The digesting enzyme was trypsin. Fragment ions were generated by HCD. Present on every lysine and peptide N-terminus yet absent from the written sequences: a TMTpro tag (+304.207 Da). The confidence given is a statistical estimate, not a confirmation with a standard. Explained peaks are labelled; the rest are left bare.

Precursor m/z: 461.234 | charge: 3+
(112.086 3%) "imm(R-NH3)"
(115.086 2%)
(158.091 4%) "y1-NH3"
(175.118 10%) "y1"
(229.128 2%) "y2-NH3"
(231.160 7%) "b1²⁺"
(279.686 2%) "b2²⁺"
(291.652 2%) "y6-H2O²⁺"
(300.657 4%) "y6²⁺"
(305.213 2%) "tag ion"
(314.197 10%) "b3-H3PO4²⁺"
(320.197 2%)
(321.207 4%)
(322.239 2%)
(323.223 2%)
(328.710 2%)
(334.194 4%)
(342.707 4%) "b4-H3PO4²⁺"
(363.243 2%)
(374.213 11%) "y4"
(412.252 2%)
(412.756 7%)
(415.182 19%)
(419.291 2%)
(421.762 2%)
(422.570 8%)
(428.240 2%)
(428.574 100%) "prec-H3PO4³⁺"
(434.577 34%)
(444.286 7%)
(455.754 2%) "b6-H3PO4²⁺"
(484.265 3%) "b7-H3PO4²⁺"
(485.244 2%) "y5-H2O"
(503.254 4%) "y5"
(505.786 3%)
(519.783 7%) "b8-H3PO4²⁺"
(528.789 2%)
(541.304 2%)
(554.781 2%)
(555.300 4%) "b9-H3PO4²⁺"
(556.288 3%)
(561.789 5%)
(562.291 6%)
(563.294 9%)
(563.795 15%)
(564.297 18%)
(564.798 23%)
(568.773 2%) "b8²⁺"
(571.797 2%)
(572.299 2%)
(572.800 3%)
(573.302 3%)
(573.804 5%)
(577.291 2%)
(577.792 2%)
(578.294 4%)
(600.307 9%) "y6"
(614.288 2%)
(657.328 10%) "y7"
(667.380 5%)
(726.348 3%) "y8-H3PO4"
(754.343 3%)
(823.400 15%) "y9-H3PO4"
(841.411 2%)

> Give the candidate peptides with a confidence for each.
RPS[Phospho]GPEGAAR 0.99